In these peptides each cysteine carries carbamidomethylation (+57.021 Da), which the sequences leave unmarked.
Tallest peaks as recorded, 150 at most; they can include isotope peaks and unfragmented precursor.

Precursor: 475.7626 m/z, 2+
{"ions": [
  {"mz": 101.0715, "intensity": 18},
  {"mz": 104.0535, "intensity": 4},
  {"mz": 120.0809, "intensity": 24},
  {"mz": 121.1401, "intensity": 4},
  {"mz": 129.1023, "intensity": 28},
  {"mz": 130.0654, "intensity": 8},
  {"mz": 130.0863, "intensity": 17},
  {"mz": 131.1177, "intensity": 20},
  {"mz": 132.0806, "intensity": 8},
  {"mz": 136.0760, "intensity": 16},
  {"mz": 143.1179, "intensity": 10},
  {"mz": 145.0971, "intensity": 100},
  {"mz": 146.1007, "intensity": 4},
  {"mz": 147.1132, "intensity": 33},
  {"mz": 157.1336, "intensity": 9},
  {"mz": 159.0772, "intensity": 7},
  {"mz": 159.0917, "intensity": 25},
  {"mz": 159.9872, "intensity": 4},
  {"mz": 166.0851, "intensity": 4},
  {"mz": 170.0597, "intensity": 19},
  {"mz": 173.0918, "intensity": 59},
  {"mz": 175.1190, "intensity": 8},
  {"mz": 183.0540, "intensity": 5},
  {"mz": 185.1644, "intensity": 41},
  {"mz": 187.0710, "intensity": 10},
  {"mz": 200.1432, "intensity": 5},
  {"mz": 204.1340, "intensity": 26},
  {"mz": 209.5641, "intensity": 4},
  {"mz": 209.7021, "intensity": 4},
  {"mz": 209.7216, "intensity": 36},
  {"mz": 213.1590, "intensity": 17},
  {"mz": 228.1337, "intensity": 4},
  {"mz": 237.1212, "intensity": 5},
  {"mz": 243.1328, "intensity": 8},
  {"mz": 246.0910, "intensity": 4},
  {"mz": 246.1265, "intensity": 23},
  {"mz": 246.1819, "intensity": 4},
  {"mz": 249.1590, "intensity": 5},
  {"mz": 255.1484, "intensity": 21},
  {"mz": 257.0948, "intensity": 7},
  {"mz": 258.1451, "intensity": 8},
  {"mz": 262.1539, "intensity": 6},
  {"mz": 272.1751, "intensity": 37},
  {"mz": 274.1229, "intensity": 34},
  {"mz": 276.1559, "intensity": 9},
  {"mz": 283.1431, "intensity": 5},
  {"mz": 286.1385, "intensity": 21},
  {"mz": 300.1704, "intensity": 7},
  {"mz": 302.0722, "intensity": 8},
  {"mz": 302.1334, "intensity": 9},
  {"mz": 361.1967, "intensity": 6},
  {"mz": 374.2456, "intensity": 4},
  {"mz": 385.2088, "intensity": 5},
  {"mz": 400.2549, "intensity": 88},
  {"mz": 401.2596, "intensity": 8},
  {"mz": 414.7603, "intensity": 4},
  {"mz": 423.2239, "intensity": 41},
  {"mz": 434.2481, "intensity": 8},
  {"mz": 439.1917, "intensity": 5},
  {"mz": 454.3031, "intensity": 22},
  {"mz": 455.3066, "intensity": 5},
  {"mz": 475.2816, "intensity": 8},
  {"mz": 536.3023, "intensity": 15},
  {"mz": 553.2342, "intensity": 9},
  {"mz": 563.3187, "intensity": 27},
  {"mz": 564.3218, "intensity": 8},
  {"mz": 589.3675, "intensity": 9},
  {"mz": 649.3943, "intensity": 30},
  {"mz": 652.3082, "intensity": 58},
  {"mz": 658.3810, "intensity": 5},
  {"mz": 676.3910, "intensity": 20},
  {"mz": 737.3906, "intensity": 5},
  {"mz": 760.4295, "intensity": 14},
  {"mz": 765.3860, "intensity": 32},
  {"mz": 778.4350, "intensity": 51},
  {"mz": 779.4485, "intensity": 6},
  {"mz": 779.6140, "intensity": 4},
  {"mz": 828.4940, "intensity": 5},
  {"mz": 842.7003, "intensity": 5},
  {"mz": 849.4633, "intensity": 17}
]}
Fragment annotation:
F immonium 120.0809
y1-H2O 129.1023
y1-NH3 130.0863
a2 145.0971
a2 13C 146.1007
y1 147.1132
b2 173.0918
y2-H2O 258.1451
y2 276.1559
b3 302.1334
int LIF 374.2456
y3 423.2239
y4 536.3023
y5 649.3943
y6-H2O 760.4295
y6 778.4350
y7 849.4633
Sequence: TAELIFEK
Conf.: high, 99%
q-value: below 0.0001 | Organism: Liquorilactobacillus hordei | Neutral mass: 949.511 Da | Order not shown by the fragments: none

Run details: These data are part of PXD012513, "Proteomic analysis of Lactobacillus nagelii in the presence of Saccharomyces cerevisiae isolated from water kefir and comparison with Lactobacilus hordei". Sample conditions: organism: Liquorilactobacillus hordei; strain: TMW 1.1822; material: whole culture cells; treatment: none (single culture); time: 10 hour; medium: water kefir medium. Cleaved with trypsin. Spectra were recorded on Q Exactive HF using HCD fragmentation.